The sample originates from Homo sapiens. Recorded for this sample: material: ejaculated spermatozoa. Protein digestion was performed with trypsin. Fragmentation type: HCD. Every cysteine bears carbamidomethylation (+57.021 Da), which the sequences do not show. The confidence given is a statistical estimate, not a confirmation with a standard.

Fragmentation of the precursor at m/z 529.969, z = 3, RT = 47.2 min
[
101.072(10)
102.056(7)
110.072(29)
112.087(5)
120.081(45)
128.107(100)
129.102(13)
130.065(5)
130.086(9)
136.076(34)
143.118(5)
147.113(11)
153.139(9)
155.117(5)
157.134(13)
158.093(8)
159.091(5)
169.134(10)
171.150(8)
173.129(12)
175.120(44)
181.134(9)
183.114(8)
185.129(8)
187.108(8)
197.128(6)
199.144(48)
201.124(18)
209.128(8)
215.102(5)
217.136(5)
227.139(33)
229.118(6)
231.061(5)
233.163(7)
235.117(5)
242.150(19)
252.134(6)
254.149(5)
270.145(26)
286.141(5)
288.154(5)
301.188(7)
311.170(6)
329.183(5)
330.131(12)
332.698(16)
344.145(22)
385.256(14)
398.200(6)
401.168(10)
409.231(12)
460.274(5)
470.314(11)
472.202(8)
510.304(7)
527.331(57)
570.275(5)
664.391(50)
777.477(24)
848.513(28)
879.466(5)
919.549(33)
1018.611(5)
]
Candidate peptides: {"(ac)-LALDDVAALHGPVVR": "99%"}
Mods: acetylation on the N-terminus
Formula: C71H118N20O21
Intensity explained: 68%
Cleavages seen: 9 of 14
Source protein: L-amino-acid oxidase (IL4I1, Q96RQ9)
Location: 418-432
Taxon: Homo sapiens
Order taken from the database: L1-A2, L3-D5, P12-V14
Fragment matches:
imm. H: 110.072
imm. R-17: 112.087
a1: 128.107
int(AL-28): 157.134
y1-17: 158.093
int(PV-28): 169.134
y1: 175.120
int(AL): 185.129
int(DV-28): 187.108
int(PV): 197.128
a2: 199.144
int(LD-28): 201.124
b2-18: 209.128
int(DV): 215.102
b2: 227.139
int(LD): 229.118
int(DD): 231.061
int(VAA): 242.150
int(GPV): 254.149
int(DVA): 286.141
int(DDV): 330.131
y6^2: 332.698
int(LDD): 344.145
int(DDVA): 401.168
y9^2: 460.274
y4: 470.314
y5-17: 510.304
y5: 527.331
b5: 570.275
y6: 664.391
y7: 777.477
y8: 848.513
y9: 919.549
y10: 1018.611